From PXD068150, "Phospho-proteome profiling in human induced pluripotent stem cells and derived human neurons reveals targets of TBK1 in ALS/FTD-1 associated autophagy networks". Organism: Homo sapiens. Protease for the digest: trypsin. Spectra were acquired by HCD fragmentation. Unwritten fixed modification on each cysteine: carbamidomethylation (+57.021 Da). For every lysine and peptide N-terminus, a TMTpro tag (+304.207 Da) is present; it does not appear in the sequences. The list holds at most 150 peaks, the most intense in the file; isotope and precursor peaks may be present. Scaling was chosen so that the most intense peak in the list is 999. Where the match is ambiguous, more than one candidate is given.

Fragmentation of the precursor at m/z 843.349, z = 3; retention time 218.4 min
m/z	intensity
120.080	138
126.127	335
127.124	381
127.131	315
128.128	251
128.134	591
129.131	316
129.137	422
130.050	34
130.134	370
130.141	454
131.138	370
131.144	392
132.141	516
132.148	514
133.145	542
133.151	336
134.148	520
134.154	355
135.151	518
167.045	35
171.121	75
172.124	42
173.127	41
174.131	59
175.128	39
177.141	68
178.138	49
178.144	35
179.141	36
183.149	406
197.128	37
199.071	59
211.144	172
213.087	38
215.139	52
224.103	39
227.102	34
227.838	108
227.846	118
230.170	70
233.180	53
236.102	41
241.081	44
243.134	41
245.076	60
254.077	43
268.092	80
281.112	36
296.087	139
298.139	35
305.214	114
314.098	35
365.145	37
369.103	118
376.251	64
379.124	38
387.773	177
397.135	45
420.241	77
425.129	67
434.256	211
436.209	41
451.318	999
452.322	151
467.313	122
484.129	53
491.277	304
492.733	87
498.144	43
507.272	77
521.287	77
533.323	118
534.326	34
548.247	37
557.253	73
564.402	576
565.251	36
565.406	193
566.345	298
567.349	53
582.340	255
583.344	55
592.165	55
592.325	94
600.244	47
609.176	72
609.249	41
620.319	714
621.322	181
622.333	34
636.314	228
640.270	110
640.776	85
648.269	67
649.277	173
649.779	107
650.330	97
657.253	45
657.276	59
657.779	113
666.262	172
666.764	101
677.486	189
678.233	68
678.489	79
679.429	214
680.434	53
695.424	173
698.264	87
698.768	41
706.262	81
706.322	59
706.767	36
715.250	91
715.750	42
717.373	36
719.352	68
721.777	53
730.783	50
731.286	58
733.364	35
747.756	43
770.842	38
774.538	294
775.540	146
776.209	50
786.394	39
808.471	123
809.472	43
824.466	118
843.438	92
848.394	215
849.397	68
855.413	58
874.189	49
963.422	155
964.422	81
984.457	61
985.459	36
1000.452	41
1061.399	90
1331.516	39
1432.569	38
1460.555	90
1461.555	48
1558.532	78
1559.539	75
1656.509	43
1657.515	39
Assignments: [(451.32, "y_1 +K"), (564.40, "y_2 +I"), (677.49, "y_3 +L"), (774.54, "y_4 +P"), (387.77, "y_4++"), (434.26, "b_1 +E"), (521.29, "b_2 +S"), (650.33, "b_3 +E"), (1061.40, "b_6 +S[Phospho]ED"), (719.35, "b_4-H3PO4"), (848.39, "b_5-H3PO4"), (963.42, "b_6-H3PO4"), (1656.51, "b_11-H3PO4"), (622.33, "a_3"), (305.21, "whole tag"), (126.13, "reporter ion"), (127.12, "reporter ion"), (127.13, "reporter ion"), (128.13, "reporter ion"), (128.13, "reporter ion"), (129.13, "reporter ion"), (129.14, "reporter ion"), (130.13, "reporter ion"), (130.14, "reporter ion"), (131.14, "reporter ion"), (131.14, "reporter ion"), (132.14, "reporter ion"), (132.15, "reporter ion"), (133.15, "reporter ion"), (133.15, "reporter ion"), (134.15, "reporter ion"), (134.15, "reporter ion"), (135.15, "reporter ion"), (452.32, "y_1 iso1"), (565.41, "y_2 iso1"), (678.49, "y_3 iso1"), (775.54, "y_4 iso1"), (849.40, "b_5-H3PO4 iso1"), (964.42, "b_6-H3PO4 iso1"), (1657.52, "b_11-H3PO4 iso1")]
Interpretation: ESES[Phospho]EDS[Phospho]S[Phospho]DDEPLIK, almost certain, 98%
Chemical formula: C83[13C]14H159N18[15N]4O49P3
Share of listed intensity explained: 55%
Cleavages seen: 8 of 14
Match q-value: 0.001
Source protein: Protein DEK (DEK, P35659)
Organism: Homo sapiens
Residues the ladder does not order: S4-D6, S7-E11